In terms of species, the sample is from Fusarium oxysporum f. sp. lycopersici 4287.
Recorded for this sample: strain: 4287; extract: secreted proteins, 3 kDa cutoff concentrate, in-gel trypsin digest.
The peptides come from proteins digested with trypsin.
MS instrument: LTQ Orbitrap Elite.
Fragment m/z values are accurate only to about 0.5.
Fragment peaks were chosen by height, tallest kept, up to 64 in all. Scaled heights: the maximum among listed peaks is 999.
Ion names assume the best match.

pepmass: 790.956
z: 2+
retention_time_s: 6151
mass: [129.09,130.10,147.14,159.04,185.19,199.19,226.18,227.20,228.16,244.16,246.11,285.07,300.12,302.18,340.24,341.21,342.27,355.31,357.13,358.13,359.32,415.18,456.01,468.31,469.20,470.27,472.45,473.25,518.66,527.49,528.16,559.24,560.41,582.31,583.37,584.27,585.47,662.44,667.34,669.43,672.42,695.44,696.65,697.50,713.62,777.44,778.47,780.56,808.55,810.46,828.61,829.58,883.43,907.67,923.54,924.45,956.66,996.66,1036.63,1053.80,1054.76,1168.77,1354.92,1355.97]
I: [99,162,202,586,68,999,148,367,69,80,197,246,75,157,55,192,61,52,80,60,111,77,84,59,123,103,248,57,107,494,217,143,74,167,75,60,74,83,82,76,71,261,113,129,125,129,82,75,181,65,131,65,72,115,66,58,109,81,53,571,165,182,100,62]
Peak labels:
y1: 147.14
y2: 246.11
y3: 359.32
y4: 472.45
y5: 585.47
y6: 713.62
y7: 828.61
y7(2+): 415.18
y8: 956.66
y9: 1053.80
y9(2+): 527.49
y10: 1168.77
y11: 1354.92
b2: 227.20
b8: 996.66
y1-H2O: 129.09
y1-NH3: 130.10
y3-H2O: 341.21
y7-H2O: 810.46
y9-NH3: 1036.63
a2: 199.19
imm. W: 159.04
y4+i: 473.25
y7+i: 829.58
y9+i: 1054.76
y11+i: 1355.97
Putative peptide: IIWDPQDQLLIVK, 99%
PTMs: none
Chemical formula: C75H121N17O20
Calculated monoisotopic mass: 1579.8974 Da
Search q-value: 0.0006
Residues whose order the peaks leave open: none